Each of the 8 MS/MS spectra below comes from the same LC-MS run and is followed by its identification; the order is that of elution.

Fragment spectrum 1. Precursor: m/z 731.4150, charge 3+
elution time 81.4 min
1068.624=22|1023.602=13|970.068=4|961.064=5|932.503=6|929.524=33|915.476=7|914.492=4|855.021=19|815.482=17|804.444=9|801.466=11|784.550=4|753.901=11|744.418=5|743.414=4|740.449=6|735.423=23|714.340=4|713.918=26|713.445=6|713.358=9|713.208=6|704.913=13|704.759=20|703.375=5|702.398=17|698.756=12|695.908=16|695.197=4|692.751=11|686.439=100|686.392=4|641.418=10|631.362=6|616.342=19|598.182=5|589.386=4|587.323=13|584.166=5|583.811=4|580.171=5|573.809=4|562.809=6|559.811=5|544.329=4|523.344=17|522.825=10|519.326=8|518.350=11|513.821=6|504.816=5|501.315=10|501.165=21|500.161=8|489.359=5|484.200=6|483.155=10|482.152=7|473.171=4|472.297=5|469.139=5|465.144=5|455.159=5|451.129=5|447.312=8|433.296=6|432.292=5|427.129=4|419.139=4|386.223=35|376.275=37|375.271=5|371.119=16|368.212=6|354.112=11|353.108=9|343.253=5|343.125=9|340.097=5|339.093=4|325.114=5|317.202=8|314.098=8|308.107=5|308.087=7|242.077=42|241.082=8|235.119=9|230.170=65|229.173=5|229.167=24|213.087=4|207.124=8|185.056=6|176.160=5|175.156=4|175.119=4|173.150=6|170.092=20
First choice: [TMT6plex]-SS[Phospho]PSVK[TMT6plex]PAVDPAAAK[TMT6plex]
Assignment confidence: 98%
Chemical formula: C86[13C]12H166N20[15N]3O30P
Intensity explained: 35%
Bond coverage: 10 of 14
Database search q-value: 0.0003
Neutral mass: 2191.223 Da
Order taken from the database: P3-V5, P7-V9
Assigned peaks: 686.439 -> y5+, 230.170 -> whole tag, 376.275 -> y1+, 386.223 -> b2-H3PO4+, 1068.624 -> y9+, 855.021 -> y13++, 704.913 -> b10-H3PO4++, 698.756 -> parent-H3PO4+++, 518.350 -> y3+, 753.901 -> b10++, 801.466 -> y6+, 641.418 -> internal-PSVK[TMT6plex], 447.312 -> y2+, 317.202 -> b1+, 484.200 -> b2+, 713.445 -> y10++, 562.809 -> b6++, 513.821 -> b6-H3PO4++, 589.386 -> y4+

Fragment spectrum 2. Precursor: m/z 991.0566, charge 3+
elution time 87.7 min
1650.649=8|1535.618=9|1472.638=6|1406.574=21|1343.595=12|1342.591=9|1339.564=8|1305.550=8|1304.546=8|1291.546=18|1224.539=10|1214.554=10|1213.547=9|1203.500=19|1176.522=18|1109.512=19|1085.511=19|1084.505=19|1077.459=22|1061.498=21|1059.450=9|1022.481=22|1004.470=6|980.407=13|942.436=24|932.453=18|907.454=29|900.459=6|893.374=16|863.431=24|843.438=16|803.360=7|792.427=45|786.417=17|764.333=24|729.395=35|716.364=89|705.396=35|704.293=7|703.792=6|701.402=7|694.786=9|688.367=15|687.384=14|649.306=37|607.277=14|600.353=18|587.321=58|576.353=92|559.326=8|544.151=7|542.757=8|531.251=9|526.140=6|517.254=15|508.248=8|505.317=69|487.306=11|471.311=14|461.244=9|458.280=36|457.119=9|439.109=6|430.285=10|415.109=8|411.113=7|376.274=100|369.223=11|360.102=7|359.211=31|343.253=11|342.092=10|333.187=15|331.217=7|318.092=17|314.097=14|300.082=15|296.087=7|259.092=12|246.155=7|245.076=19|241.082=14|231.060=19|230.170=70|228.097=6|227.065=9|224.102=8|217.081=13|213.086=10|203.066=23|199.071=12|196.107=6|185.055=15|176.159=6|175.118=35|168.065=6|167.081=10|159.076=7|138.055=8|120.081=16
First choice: [TMT6plex]-LQEEGGGS[Phospho]DEEETGS[Phospho]PSEDGMQSAR
Assignment confidence: 90%
Chemical formula: C107[13C]4H178N31[15N]O57P2S
Intensity explained: 27%
Bond coverage: 16 of 24
Neutral mass: 2970.148 Da
Order taken from the database: S8-S15, G20-M21
Assigned peaks: 230.170 -> whole tag, 649.306 -> y6+, 729.395 -> b4+, 175.118 -> y1+, 764.333 -> y7+, 1077.459 -> y10+, 1085.511 -> b9-H3PO4+ iso1, 1203.500 -> y12-H3PO4+, 1084.505 -> b9-H3PO4+, 600.353 -> b3+, 786.417 -> b5+, 843.438 -> b6+, 893.374 -> y8+, 333.187 -> y3+, 471.311 -> b2+, 980.407 -> y9+, 1343.595 -> b11-H3PO4+ iso1, 343.253 -> b1+, 1214.554 -> b10-H3PO4+ iso1, 1213.547 -> b10-H3PO4+, 461.244 -> y4+, 1059.450 -> y10-H2O+, 1342.591 -> b11-H3PO4+, 1305.550 -> y13-H3PO4+ iso1, 1304.546 -> y13-H3PO4+, 246.155 -> y2+, 701.402 -> a4+, 900.459 -> b7+

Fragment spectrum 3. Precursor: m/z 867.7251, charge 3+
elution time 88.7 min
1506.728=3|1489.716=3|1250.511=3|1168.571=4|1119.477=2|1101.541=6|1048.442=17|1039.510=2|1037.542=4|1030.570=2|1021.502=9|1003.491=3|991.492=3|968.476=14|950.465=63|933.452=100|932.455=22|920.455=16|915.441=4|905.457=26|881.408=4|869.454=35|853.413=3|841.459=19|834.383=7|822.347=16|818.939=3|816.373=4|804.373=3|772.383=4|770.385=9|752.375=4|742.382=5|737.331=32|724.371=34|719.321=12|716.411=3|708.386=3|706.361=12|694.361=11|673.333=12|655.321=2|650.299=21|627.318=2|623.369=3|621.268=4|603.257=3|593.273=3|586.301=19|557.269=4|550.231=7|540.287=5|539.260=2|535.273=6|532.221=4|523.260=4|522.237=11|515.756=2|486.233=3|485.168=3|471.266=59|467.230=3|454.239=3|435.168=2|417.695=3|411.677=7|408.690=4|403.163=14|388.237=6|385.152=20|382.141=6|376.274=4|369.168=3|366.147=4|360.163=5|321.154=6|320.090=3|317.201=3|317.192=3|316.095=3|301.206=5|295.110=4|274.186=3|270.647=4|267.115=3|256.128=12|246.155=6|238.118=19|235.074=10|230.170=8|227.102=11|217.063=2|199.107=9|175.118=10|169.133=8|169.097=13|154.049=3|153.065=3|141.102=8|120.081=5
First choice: [TMT6plex]-SAM[Oxidation]DSPVPASM[Oxidation]FAPEPSS[Phospho]PGAAR
Assignment confidence: 98%
Chemical formula: C104[13C]4H171N27[15N]O40PS2
Intensity explained: 73%
Bond coverage: 15 of 22
Neutral mass: 2600.153 Da
Order taken from the database: P8-A9, S10-F12, P14-E15, P16-S18, P19-G20
Assigned peaks: 933.452 -> b7+, 950.465 -> y10-H3PO4+, 471.266 -> y5+, 869.454 -> b7-CH4SO+, 724.371 -> y8-H3PO4+, 737.331 -> b5+, 905.457 -> a7+, 650.299 -> b4+, 586.301 -> b4-CH4SO+, 238.118 -> internal-PAS-H2O, 1048.442 -> y10+, 822.347 -> y8+, 403.163 -> y8-NH3++, 169.097 -> internal-PA, 256.128 -> internal-PAS, 673.333 -> b5-CH4SO+, 719.321 -> b5-H2O+, 227.102 -> internal-PE, 235.074 -> internal-SM[Oxidation], 175.118 -> y1+, 199.107 -> internal-PE-CO, 1021.502 -> y11-H3PO4+, 770.385 -> b6-CH4SO+, 141.102 -> internal-PA-CO, 230.170 -> whole tag, 834.383 -> b6+, 411.677 -> y8++, 550.231 -> internal-PASM[Oxidation]F, 246.155 -> y2+, 382.141 -> internal-SM[Oxidation]F, 1101.541 -> b9+, 535.273 -> b3+, 388.237 -> b2+, 120.081 -> immonium F, 540.287 -> y6-H3PO4+, 915.441 -> b7-H2O+, 1168.571 -> y12-H3PO4+, 295.110 -> internal-M[Oxidation]F, 366.147 -> internal-M[Oxidation]FA, 1037.542 -> b9-CH4SO+, 621.268 -> internal-PASM[Oxidation]FA, 816.373 -> b6-H2O+, 270.647 -> y6-H3PO4++, 853.413 -> y9-H3PO4+, 267.115 -> internal-M[Oxidation]F-CO, 317.192 -> y3+, 317.201 -> b1+, 1489.716 -> b13-CH4SO+, 454.239 -> y5-NH3+, 217.063 -> internal-SM[Oxidation]-H2O, 627.318 -> y7-H3PO4+, 1119.477 -> y11+

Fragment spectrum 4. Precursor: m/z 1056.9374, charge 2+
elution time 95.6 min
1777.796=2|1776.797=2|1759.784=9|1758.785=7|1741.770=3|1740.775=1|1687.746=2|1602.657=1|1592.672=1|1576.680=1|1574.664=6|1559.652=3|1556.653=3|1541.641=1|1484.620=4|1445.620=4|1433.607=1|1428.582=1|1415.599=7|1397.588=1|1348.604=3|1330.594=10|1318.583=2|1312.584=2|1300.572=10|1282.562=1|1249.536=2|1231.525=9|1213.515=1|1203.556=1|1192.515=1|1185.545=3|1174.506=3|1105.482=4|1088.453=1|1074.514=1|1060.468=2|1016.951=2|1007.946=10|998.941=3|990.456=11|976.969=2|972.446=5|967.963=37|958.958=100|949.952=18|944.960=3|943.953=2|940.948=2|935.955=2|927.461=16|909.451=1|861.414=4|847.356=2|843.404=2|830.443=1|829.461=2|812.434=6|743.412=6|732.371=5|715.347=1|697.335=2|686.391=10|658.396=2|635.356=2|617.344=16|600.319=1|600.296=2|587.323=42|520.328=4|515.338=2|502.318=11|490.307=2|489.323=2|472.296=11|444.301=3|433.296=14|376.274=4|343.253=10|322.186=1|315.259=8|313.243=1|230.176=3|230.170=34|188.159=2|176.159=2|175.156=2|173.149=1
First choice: [TMT6plex]-IEDVGS[Phospho]DEEDDS[Phospho]GK[TMT6plex]
Assignment confidence: 99%
Chemical formula: C74[13C]8H133N17[15N]2O41P2
Intensity explained: 45%
Bond coverage: 8 of 13
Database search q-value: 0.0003
Neutral mass: 2111.860 Da
Order taken from the database: S6-D11
Assigned peaks: 587.323 -> b3+, 230.170 -> whole tag, 617.344 -> y4-H3PO4+, 927.461 -> b7-H3PO4+, 433.296 -> y2+, 502.318 -> y3-H3PO4+, 990.456 -> y7-H3PO4+, 472.296 -> b2+, 686.391 -> b4+, 343.253 -> b1+, 1300.572 -> b10-H3PO4+, 1007.946 -> parent-H3PO4++, 315.259 -> a1+, 1415.599 -> b11-H3PO4+, 812.434 -> b6-H3PO4+, 743.412 -> b5+, 732.371 -> y5-H3PO4+, 861.414 -> y6-H3PO4+, 1105.482 -> y8-H3PO4+, 376.274 -> y1+, 1185.545 -> b9-H3PO4+, 444.301 -> a2+, 600.296 -> y3+, 658.396 -> a4+, 1428.582 -> y11-H3PO4+

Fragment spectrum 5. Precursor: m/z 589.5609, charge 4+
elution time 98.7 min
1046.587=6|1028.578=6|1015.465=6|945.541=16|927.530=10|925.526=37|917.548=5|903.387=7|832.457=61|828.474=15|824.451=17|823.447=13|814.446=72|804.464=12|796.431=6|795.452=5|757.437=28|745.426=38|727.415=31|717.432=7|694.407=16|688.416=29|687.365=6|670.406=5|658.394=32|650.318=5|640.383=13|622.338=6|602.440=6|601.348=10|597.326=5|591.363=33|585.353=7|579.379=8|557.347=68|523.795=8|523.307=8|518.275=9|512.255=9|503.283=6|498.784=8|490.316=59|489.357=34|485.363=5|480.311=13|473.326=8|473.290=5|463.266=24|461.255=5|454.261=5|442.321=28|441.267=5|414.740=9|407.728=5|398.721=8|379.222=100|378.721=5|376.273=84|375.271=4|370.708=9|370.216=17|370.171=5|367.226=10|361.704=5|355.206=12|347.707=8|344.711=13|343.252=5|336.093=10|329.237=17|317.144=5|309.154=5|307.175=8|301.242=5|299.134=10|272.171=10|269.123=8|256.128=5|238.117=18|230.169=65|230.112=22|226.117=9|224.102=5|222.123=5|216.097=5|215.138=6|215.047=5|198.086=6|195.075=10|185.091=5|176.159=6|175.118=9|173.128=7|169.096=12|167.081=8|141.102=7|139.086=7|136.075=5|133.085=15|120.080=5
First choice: [TMT6plex]-VLDTSSLTQSAPAS[Phospho]PTNK[TMT6plex]
Assignment confidence: 99%
Chemical formula: C92[13C]8H170N23[15N]2O37P
Intensity explained: 70%
Bond coverage: 13 of 17
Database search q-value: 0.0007
Neutral mass: 2354.214 Da
Order taken from the database: Q9-A11, P12-S14
Assigned peaks: 379.222 -> y5-H3PO4++, 376.273 -> y1+, 814.446 -> b6-H2O+, 557.347 -> b3+, 230.169 -> whole tag, 832.457 -> b6+, 490.316 -> y2+, 745.426 -> b5+, 925.526 -> y7-H3PO4+, 591.363 -> y3+, 658.394 -> b4+, 727.415 -> b5-H2O+, 688.416 -> y4+, 757.437 -> y5-H3PO4+, 442.321 -> b2+, 463.266 -> y7-H3PO4++, 230.112 -> internal-TQ, 238.117 -> internal-SAP-H2O, 329.237 -> b1+, 945.541 -> b7+, 828.474 -> y6-H3PO4+, 640.383 -> b4-H2O+, 344.711 -> y4++, 169.096 -> internal-AP, 804.464 -> a6+, 927.530 -> b7-H2O+, 299.134 -> internal-TQS-H2O, 336.093 -> internal-PAS[Phospho], 512.255 -> y7++, 414.740 -> y6-H3PO4++, 498.784 -> y8-H3PO4++, 141.102 -> internal-AP-CO, 717.432 -> a5+, 215.138 -> internal-LT, 1046.587 -> b8+, 198.086 -> internal-QS-H2O, 1028.578 -> b8-H2O+, 473.290 -> y2-NH3+, 256.128 -> internal-SAP, 317.144 -> internal-TQS, 917.548 -> a7+, 670.406 -> y4-H2O+, 301.242 -> a1+, 216.097 -> internal-QS

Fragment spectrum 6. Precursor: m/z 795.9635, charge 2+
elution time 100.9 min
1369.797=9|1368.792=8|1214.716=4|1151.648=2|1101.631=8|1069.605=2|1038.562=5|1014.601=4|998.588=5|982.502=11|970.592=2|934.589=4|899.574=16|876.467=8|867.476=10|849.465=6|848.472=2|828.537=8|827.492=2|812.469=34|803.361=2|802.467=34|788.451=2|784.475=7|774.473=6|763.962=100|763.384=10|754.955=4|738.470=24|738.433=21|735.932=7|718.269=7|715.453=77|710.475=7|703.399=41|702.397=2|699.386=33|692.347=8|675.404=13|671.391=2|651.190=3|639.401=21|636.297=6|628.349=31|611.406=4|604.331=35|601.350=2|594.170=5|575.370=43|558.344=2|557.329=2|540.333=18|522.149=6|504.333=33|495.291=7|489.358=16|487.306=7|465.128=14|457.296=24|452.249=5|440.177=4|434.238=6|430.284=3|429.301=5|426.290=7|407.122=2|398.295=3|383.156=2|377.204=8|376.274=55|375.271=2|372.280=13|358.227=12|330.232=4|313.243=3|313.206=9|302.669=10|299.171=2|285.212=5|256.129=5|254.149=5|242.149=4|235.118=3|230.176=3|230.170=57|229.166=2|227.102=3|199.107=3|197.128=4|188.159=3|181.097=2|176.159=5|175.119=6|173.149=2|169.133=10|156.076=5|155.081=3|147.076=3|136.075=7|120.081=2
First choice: [TMT6plex]-M[Oxidation]ISDAIPELK[TMT6plex]
Assignment confidence: 99%
Chemical formula: C65[13C]8H125N13[15N]2O21S
Intensity explained: 43%
Bond coverage: 8 of 9
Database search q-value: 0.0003
Neutral mass: 1589.912 Da
Order taken from the database: P7-E8
Assigned peaks: 763.962 -> parent-CH4SO++, 715.453 -> y4+, 230.170 -> whole tag, 376.274 -> y1+, 812.469 -> b6-CH4SO+, 699.386 -> b5-CH4SO+, 628.349 -> b4-CH4SO+, 899.574 -> y6+, 489.358 -> y2+, 763.384 -> b5+, 692.347 -> b4+, 828.537 -> y5+, 1101.631 -> y8+, 377.204 -> b1+, 876.467 -> b6+, 426.290 -> b2-CH4SO+, 1038.562 -> b8-CH4SO+, 1214.716 -> y9+, 1014.601 -> y7+, 848.472 -> a6+, 1151.648 -> b9-CH4SO+

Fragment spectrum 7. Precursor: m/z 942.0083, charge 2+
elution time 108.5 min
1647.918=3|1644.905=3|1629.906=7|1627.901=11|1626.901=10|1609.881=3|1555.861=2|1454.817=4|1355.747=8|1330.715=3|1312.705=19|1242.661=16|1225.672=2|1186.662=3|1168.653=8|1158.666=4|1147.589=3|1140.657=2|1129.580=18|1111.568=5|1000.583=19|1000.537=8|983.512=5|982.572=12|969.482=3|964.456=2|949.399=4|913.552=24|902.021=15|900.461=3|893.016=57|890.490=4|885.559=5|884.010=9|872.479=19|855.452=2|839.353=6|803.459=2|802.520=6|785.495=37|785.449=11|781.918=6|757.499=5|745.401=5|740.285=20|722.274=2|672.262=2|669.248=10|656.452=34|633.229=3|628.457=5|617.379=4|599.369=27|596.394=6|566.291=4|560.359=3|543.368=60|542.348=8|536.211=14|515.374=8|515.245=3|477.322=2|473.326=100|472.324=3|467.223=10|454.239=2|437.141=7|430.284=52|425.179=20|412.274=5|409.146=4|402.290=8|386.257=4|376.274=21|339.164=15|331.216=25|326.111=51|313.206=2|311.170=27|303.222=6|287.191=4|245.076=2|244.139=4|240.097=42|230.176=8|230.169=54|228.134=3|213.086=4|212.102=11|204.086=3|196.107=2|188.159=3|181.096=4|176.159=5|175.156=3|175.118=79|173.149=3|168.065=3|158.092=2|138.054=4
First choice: [TMT6plex]-TVIIEQSWGS[Phospho]PK[TMT6plex]
Assignment confidence: 95%
Chemical formula: C77[13C]8H138N17[15N]2O26P
Intensity explained: 56%
Bond coverage: 10 of 11
Neutral mass: 1882.002 Da
Order taken from the database: G9-S10
Assigned peaks: 473.326 -> y2+, 543.368 -> b3+, 893.016 -> parent-H3PO4++, 230.169 -> whole tag, 430.284 -> b2+, 785.495 -> b5+, 656.452 -> b4+, 599.369 -> y4-H3PO4+, 331.216 -> b1+, 913.552 -> b6+, 376.274 -> y1+, 1000.583 -> b7+, 872.479 -> y6-H3PO4+, 1312.705 -> b10-H3PO4+, 1129.580 -> y8-H3PO4+, 1242.661 -> y9-H3PO4+, 982.572 -> b7-H2O+, 785.449 -> y5-H3PO4+, 1355.747 -> y10-H3PO4+, 402.290 -> a2+, 542.348 -> y3-H3PO4+, 1000.537 -> y7-H3PO4+, 515.374 -> a3+, 1168.653 -> b8-H2O+, 303.222 -> a1+, 885.559 -> a6+, 628.457 -> a4+, 757.499 -> a5+, 412.274 -> b2-H2O+, 1158.666 -> a8+, 1454.817 -> y11-H3PO4+, 1186.662 -> b8+, 1225.672 -> b9-H2O+

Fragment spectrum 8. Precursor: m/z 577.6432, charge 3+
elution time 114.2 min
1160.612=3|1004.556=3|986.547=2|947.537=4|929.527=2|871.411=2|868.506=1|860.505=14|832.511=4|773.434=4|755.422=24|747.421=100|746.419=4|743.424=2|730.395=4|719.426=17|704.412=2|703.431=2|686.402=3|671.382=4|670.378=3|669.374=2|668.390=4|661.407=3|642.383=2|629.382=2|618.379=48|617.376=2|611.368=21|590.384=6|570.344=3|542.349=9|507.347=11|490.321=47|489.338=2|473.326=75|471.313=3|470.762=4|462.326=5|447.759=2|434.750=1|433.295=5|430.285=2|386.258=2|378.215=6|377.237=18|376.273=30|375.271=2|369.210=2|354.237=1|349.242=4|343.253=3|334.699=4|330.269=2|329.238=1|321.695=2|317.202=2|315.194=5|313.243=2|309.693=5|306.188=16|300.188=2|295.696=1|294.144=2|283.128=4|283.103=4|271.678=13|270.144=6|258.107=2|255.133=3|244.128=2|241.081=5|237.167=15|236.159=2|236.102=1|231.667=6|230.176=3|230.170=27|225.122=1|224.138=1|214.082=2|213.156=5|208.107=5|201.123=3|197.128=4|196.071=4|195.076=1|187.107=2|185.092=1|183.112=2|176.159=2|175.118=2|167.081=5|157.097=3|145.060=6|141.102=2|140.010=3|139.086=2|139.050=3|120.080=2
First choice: [TMT6plex]-FIQELSGSS[Phospho]PK[TMT6plex]
Assignment confidence: 98%
Chemical formula: C69[13C]8H126N15[15N]2O25P
Intensity explained: 66%
Bond coverage: 9 of 10
Neutral mass: 1729.908 Da
Order taken from the database: S8-S9
Assigned peaks: 747.421 -> b4+, 473.326 -> y2+, 618.379 -> b3+, 490.321 -> b2+, 376.273 -> y1+, 230.170 -> whole tag, 377.237 -> b1+, 719.426 -> a4+, 237.167 -> y2++, 860.505 -> b5+, 271.678 -> y3-H3PO4++, 542.349 -> y3-H3PO4+, 145.060 -> internal-SG, 590.384 -> a3+, 315.194 -> y4-H3PO4++, 462.326 -> a2+, 947.537 -> b6+, 349.242 -> a1+, 773.434 -> y6-H3PO4+, 832.511 -> a5+, 730.395 -> b4-NH3+, 686.402 -> y5-H3PO4+, 1004.556 -> b7+, 201.123 -> internal-LS, 1160.612 -> b9-H3PO4+, 183.112 -> internal-LS-H2O, 929.527 -> b6-H2O+, 986.547 -> b7-H2O+, 629.382 -> y4-H3PO4+, 120.080 -> immonium F, 258.107 -> internal-QE, 871.411 -> y6+

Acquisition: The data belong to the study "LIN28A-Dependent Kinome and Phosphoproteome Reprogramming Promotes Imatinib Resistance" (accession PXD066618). Source species: Homo sapiens. SP3 cleanup, LysC/trypsin digestion, TMT-11plex labelling with pervanadate-treated pTyr booster channel; SH2-superbinder pTyr enrichment then Ti4+-IMAC pSer/pThr enrichment; high-pH reversed-phase fractionation; nanoLC C18 on a Q Exactive Plus in DDA mode. Sample conditions: material: cells; medium: IMDM with GlutaMAX and 10% fetal bovine serum; extract: pSer/pThr phosphopeptides (Ti4+-IMAC). Proteins were cut into peptides with trypsin. Instrument: Q Exactive Plus (fragmentation by HCD).